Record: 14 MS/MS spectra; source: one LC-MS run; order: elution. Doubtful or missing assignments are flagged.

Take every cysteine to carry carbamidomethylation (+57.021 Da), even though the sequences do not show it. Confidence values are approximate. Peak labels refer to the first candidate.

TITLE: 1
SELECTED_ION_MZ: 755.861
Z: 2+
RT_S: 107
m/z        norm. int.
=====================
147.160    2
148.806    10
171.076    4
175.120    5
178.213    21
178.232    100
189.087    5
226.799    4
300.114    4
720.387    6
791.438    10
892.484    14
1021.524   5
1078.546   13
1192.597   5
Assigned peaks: y1 +R (175.120); y7 (791.438); y8 +T (892.484); y9 +E (1021.524); y10 +G (1078.546); y11 +N (1192.597); b2 +ST (189.087); b2-H2O (171.076); b3-H2O (300.114)
Likeliest peptide: STENGETATQTSKR at M+1
Conf.: near certain, 99%

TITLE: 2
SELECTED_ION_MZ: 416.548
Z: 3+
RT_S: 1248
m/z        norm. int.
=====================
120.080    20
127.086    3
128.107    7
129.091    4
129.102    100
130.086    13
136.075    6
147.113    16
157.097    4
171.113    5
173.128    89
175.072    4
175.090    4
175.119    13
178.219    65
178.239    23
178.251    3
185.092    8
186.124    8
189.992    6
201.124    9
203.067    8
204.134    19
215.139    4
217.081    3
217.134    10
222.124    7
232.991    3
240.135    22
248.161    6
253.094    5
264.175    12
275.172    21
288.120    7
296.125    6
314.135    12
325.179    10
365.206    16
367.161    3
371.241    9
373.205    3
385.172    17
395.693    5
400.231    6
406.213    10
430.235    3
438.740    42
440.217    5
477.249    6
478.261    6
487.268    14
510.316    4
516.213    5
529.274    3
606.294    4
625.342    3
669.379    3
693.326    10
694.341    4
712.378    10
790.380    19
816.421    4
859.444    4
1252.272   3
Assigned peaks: y1 +K (147.113); y2 +G (204.134); y3 +A (275.172); y4 +M (406.213); y5 +A (477.249); y6 +E (606.294); y7 +S (693.326); y8 +P (790.380); y8++ (395.693); b2 +SL (201.124); y1-H2O (129.102); y1-NH3 (130.086); y2-H2O (186.124); a2 (173.128); SEA internal (288.120); PSE-H2O internal (296.125); PSE internal (314.135); PSEA internal (385.172); PSEAM internal (516.213)
Likeliest peptide: SLEKPSEAMAGK
Conf.: near certain, 99%

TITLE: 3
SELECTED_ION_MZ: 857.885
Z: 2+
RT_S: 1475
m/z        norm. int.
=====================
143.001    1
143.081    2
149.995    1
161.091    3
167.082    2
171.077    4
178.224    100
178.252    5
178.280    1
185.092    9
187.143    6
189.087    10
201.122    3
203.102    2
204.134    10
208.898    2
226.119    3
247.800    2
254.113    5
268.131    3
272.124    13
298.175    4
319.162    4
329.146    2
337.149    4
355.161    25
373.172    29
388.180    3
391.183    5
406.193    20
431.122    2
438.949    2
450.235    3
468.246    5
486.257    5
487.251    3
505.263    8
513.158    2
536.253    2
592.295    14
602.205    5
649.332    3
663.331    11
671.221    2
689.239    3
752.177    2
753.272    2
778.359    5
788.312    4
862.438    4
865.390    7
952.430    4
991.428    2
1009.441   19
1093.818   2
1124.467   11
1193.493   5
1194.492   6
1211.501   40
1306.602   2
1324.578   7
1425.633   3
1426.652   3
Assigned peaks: y2 +GK (204.134); y3 +D (319.162); y4 +S (406.193); y5 +V (505.263); y6 +S (592.295); y7 +A (663.331); y8 +D (778.359); y9 +S (865.390); y10 +S (952.430); y11 +G (1009.441); y12 +D (1124.467); y13 +S (1211.501); y14 +I (1324.578); y15 +T (1425.633); b2 +ST (189.087); b4 +TT (391.183); y4-H2O (388.180); y5-H2O (487.251); y11-H2O (991.428); y13-H2O (1193.493); b2-H2O (171.077); b3-H2O (272.124); b4-H2O (373.172); b5-H2O (486.257); a2 (161.091); TT-H2O internal (185.092); IS internal (201.122); TT internal (203.102); y13-H2O isotope (1194.492)
Likeliest peptide: STTTISDGSSDASVSDGK
Conf.: near certain, 99%

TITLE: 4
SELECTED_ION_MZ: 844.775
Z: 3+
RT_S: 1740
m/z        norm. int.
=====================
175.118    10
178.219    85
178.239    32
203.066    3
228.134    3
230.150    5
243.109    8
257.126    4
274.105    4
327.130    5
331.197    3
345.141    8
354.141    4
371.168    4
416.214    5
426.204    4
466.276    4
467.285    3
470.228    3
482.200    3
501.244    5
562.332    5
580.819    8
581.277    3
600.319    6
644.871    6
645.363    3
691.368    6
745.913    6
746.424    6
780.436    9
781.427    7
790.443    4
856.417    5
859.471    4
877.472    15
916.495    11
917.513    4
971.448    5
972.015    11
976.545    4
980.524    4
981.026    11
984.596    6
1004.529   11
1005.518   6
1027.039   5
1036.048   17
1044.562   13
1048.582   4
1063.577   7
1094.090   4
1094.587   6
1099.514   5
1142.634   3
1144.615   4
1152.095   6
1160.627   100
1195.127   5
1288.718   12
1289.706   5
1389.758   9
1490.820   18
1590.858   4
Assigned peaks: y1 +R (175.118); y5 (562.332); y6 +E (691.368); y7 +V (790.443); y8 +S (877.472); y9 +V (976.545); y10 +S (1063.577); y11 +P (1160.627); y11++ (580.819); y12 +K (1288.718); y12++ (644.871); y13 +T (1389.758); y14 +T (1490.820); y14++ (745.913); y16++ +QV (859.471); y17++ +N (916.495); y18++ +Q (980.524); y19++ +Q (1044.562); y20++ +V (1094.090); y22++ +SD (1195.127); b4 (345.141); y11-H2O (1142.634); y18-NH3++ (972.015); y19-NH3++ (1036.048); b4-H2O (327.130); b5-H2O (426.204); SD internal (203.066); VQ internal (228.134); TK internal (230.150); QN internal (243.109); QQ internal (257.126); ASD internal (274.105); TTK internal (331.197); QQN internal (371.168); y18++ isotope (981.026); y20++ isotope (1094.587)
Likeliest peptide: AASDVQQNQVTTKPSVSVESTAKR at M+1
Conf.: near certain, 99%

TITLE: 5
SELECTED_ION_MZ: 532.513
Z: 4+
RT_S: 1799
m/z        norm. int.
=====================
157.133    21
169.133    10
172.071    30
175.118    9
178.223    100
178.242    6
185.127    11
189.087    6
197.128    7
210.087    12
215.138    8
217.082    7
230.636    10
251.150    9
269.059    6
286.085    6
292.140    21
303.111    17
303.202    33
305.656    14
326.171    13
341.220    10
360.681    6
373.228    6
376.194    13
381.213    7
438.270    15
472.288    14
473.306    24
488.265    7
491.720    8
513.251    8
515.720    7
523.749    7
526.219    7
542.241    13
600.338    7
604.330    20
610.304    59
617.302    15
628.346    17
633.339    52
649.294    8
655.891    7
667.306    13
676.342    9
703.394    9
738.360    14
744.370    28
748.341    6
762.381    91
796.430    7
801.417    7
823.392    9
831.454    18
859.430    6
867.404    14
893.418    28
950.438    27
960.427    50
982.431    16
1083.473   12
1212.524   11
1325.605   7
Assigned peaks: y1 +R (175.118); y3 +SN (376.194); y4 +H (513.251); y5 +P (610.304); y5++ (305.656); y6 +Q (738.360); y7 +E (867.404); y8 +N[Deamidated] (982.431); y8++ (491.720); y9 +T (1083.473); y9++ (542.241); y10 +E (1212.524); y11 +I (1325.605); b2 +IA (185.127); b8 (801.417); y6-H2O++ (360.681); a2 (157.133); PGH internal (292.140); PVE internal (326.171); PGHPVE internal (617.302)
Likeliest peptide: IAPGHPVEIETN[Deamidated]EQPHSNR at M+1
Conf.: very likely, 90%

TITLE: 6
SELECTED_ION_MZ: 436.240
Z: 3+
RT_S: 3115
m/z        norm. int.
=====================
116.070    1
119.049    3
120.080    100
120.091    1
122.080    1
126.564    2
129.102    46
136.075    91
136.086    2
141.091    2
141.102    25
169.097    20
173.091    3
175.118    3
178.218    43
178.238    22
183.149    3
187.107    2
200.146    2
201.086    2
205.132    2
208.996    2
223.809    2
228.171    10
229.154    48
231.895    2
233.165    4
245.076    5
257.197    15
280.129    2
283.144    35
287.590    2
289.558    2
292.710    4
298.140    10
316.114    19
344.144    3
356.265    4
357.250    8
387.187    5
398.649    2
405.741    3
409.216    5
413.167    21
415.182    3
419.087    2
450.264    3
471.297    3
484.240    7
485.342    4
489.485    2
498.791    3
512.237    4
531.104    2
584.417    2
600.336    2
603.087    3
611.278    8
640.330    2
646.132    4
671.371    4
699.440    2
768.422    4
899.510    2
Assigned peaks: y2 +PL (229.154); y3 +K (357.250); y4 +K (485.342); y5 +V (584.417); y5++ (292.710); y6 +D (699.440); y8++ +AE (450.264); y9++ +P (498.791); y7-H2O++ (405.741); a2 (283.144); PA-CO internal (141.102); PA internal (169.097); AE-CO internal (173.091); AE internal (201.086); VK internal (228.171); ED internal (245.076); KK internal (257.197); PAE-H2O internal (280.129); PAE internal (298.140); AED internal (316.114); EDV internal (344.144); VKK internal (356.265); PAED internal (413.167); AEDV internal (415.182); DVKK internal (471.297); PAEDV internal (512.237); PAEDVK internal (640.330); imm F (120.080); imm Y (136.075)
Likeliest peptide: FYPAEDVKKPL
Conf.: very likely, 90%

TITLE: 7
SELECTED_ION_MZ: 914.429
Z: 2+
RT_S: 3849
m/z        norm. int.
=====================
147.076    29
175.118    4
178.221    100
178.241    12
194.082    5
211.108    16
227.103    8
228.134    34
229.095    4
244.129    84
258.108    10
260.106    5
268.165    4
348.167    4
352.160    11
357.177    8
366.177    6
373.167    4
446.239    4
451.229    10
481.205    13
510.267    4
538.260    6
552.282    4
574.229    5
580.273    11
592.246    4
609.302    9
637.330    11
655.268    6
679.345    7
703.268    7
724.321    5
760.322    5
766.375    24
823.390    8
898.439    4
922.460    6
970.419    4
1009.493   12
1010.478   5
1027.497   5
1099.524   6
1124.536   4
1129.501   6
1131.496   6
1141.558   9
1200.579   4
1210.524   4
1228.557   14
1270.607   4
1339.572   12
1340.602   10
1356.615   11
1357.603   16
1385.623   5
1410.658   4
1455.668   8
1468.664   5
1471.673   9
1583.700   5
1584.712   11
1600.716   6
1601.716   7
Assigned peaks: y1 +Q (147.076); y2 +P (244.129); y3 +E (373.167); y5 +HV (609.302); y6 +D (724.321); y7 +V (823.390); y8 +V (922.460); y9 +S (1009.493); y11 +NF (1270.607); y13 +SN (1471.673); y14 +E (1600.716); b2 +VQ (228.134); b3 +E (357.177); b12 (1356.615); b13 +V (1455.668); b14 +E (1584.712); y2-NH3 (227.103); y14-NH3 (1583.700); b2-NH3 (211.108); b6-NH3 (655.268); b12-NH3 (1339.572); NN internal (229.095); QE internal (258.108); HVE-H2O internal (348.167); VDH internal (352.160); HVE internal (366.177); VVDH internal (451.229); DHVE internal (481.205); y14 isotope (1601.716)
Likeliest peptide: VQESNNFSVVDHVEPQ
Conf.: near certain, 99%

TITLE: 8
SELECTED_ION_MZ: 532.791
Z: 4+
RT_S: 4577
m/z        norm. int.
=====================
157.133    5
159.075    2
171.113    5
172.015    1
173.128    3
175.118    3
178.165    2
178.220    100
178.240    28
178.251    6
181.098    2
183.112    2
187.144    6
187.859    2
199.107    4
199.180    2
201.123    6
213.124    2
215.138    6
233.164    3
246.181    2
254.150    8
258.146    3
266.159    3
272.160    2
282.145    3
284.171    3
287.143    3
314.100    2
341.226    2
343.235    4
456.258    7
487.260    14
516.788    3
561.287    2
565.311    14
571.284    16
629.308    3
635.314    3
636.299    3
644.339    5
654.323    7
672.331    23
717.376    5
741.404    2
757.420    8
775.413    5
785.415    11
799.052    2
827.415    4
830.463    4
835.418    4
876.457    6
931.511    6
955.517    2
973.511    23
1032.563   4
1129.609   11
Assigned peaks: y2 +HK (284.171); y4 +NY (561.287); y6 +TI (775.413); y7 +T (876.457); y8 +P (973.511); y8++ (487.260); y10 +GV (1129.609); y10++ (565.311); b3 +RAL (341.226); b4 +N[Deamidated] (456.258); b5 +D (571.284); b6 +T (672.331); b7 +I (785.415); y2-H2O (266.159); b6-H2O (654.323); a6 (644.339); a7 (757.420); GVP internal (254.150); TGV internal (258.146); ITG internal (272.160)
Likeliest peptide: RALN[Deamidated]DTIITGVPTTINYHK
Conf.: near certain, 98%

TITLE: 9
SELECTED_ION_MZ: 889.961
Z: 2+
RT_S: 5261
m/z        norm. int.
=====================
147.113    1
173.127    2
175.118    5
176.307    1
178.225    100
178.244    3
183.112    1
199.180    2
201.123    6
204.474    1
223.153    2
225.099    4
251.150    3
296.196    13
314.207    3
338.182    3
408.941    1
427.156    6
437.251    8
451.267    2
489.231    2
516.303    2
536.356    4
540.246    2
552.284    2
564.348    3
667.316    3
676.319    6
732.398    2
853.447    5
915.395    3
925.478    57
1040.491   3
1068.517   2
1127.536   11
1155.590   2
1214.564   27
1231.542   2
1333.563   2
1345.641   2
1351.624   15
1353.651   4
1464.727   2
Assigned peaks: y1 +R (175.118); y2 +Y (338.182); y3 +V (437.251); y4 +D (552.284); y7 +PYL (925.478); y8 +D (1040.491); y9 +S (1127.536); y10 +S (1214.564); y11 +H (1351.624); y11++ (676.319); y12 +L (1464.727); b2 +IS (201.123); b3 +L (314.207); b5 +LH (564.348); b8 +SSD (853.447); y11-H2O++ (667.316); b2-H2O (183.112); b3-H2O (296.196); a2 (173.127); a5 (536.356); LH-CO internal (223.153); HS internal (225.099); LH internal (251.150); HSSD internal (427.156); SLLH internal (451.267); DPYL internal (489.231)
Likeliest peptide: ISLLHSSDPYLDVYR at M+1
Conf.: near certain, 99%

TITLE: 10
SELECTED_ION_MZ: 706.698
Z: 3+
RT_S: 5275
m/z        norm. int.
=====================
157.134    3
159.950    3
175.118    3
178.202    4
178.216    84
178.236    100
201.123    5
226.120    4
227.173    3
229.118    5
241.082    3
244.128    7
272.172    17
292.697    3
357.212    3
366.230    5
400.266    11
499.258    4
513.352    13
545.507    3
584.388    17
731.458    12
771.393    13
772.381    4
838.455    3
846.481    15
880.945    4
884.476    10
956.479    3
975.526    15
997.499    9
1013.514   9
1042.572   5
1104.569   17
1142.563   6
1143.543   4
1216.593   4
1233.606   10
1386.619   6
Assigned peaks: y1 +R (175.118); y2 +P (272.172); y3 +K (400.266); y4 +L (513.352); y5 +A (584.388); y5++ (292.697); y6 +F (731.458); y6++ (366.230); y7 +D (846.481); y8 +E (975.526); y9 +E (1104.569); y10 +E (1233.606); y15++ (880.945); b2 +KD (244.128); b3 +L (357.212); b7 (771.393); b8 +L (884.476); b9 +E (1013.514); b10 +E (1142.563); b12 +ED (1386.619); y10-NH3 (1216.593); b2-H2O (226.120); DL-CO internal (201.123); LL internal (227.173); DL internal (229.118)
Likeliest peptide: KDLLGEDLEEEDFALKPR at M+1
Conf.: near certain, 99%

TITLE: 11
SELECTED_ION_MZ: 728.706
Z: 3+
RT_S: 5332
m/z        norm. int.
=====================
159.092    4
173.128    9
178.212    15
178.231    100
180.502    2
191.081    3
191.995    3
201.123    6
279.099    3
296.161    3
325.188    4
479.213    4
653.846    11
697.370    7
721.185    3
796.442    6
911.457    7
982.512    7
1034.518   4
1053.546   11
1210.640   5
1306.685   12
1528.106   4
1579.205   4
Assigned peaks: y6 (697.370); y7 +V (796.442); y9 +AD (982.512); y10 +A (1053.546); y13 +PGV (1306.685); y13++ (653.846); b2 +SL (201.123); b4 +YD (479.213); a2 (173.128); PGVA internal (325.188)
Likeliest peptide: SLYDIANTPGVAADVGHINTR
Conf.: very likely, 90%

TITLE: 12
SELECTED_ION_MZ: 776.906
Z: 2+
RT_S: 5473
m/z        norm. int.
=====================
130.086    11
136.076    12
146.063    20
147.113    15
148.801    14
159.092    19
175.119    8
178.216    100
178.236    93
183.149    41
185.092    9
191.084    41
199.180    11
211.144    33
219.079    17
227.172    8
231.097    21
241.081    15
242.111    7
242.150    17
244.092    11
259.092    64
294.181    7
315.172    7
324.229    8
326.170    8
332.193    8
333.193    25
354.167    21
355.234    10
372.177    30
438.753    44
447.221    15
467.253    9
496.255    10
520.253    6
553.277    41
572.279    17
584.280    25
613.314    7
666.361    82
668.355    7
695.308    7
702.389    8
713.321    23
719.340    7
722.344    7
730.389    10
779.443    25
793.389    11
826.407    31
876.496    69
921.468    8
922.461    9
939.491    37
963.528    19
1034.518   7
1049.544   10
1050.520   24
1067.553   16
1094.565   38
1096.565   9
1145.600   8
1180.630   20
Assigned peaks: y1 +K (147.113); y3 +NA (332.193); y4 +D (447.221); y5 +H (584.280); y6 +E (713.321); y7 +L (826.407); y8 +L (939.491); y9 +Q (1067.553); y10 +L (1180.630); b2 +EE (259.092); b3 +L (372.177); b5 +LQ (613.314); y1-NH3 (130.086); y6-H2O (695.308); y8-NH3 (922.461); y9-H2O (1049.544); y9-NH3 (1050.520); b2-H2O (241.081); b3-H2O (354.167); b4-H2O (467.253); a2 (231.097); LLQ internal (355.234)
Likeliest peptide: EELLQLLEHDNAK at M+1
Conf.: near certain, 99%

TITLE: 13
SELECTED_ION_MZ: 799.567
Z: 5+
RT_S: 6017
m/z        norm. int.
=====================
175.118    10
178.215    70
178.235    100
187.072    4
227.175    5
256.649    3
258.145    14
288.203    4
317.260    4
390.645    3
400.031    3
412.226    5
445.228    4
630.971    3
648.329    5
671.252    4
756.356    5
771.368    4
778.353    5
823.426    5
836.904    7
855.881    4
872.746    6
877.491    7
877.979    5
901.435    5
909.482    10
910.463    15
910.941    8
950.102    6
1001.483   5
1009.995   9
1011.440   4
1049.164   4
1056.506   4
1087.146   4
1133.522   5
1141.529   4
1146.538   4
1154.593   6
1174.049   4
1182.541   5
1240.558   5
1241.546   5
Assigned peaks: y1 +R (175.118); y6 (823.426); y6++ (412.226); y10++ (648.329); y13++ +VYD (836.904); y16++ +AQF (1009.995); y19++ +VMD (1182.541); y21+++ +HD (872.746); y23+++ +TM (950.102); b3 +SGI (258.145); y12-H2O++ (778.353); y14-H2O++ (901.435); y16-NH3++ (1001.483); y19-NH3++ (1174.049); b16-H2O++ (855.881)
Likeliest peptide: SGILGENNNM[Oxidation]VTMHDVMDAQFVYDNSRDESYLRR at M+1
Conf.: long shot, 35%
Lower-ranked matches: SGILGENNNMVTM[Oxidation]HDVMDAQFVYDNSRDESYLRR at M+1 (long shot, 35%); SGILGENNNMVTMHDVM[Oxidation]DAQFVYDNSRDESYLRR at M+1 (long shot, 15%)
The fragments leave the site open.

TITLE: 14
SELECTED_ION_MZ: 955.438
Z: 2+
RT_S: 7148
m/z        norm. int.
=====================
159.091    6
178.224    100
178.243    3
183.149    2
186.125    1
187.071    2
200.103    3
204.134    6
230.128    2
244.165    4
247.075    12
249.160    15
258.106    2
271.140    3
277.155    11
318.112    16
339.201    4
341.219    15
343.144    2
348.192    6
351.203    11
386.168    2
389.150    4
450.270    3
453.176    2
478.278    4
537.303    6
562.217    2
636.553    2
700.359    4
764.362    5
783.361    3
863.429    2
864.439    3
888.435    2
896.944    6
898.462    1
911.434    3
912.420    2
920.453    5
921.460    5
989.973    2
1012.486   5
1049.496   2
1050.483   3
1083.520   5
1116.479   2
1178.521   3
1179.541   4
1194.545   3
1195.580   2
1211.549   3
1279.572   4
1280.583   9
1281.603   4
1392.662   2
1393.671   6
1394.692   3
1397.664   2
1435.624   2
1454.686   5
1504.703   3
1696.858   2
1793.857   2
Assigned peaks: y2 +GK (204.134); y3 +F (351.203); y4 +V (450.270); y15 (1793.857); y2-H2O (186.125); y12-H2O (1504.703)
Likeliest peptide: DIASEYNVYEQM[Oxidation]VFGK at M+1
Conf.: toss-up, 60%
Lower-ranked matches: another sequence or form (toss-up, 40%)

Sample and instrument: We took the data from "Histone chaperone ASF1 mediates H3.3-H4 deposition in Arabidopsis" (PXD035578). The sample originates from Arabidopsis thaliana. Sample details: strain: Col-0; method: IP-MS, 140 min gradient, Orbitrap. The proteins had been digested by trypsin. The method of fragmentation was HCD.